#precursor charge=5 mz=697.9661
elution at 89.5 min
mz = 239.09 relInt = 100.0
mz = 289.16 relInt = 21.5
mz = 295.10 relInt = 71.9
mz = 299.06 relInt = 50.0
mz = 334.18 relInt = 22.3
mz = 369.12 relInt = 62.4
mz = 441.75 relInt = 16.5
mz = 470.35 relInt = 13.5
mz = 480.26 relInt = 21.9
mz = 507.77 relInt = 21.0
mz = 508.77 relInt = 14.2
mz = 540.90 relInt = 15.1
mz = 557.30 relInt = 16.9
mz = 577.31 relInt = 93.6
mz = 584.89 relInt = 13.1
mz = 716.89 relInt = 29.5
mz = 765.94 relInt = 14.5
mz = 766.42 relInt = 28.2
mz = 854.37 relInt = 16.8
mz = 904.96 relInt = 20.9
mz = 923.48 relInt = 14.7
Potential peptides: {"KTDQPLPPHVTFAVFPTTEVEKDLAFPAYAR": "60%"}
Observed mass: 3484.794 Da
What each peak is:
| m/z | ion |
|---|---|
| 289.16 | y5^2 |
| 480.26 | y4 |
| 507.77 | b9^2 |
| 557.30 | b10^2 |
| 577.31 | y5 |
| 716.89 | b13^2 |
| 766.42 | b14^2 |

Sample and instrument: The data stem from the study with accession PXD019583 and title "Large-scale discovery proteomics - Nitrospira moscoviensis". The sample was obtained from Nitrospira moscoviensis. Sample conditions: run type: fraction series; strain: M-1; genome: NZ_CP011801.1; material: cells; medium: NOB mineral salts medium with nitrite; setting: membrane bioreactor, steady state; extract: soluble protein fraction, high pH reversed-phase fractionated; fraction: high pH fraction 7. Cleavage enzyme: trypsin. Spectra from Q Exactive.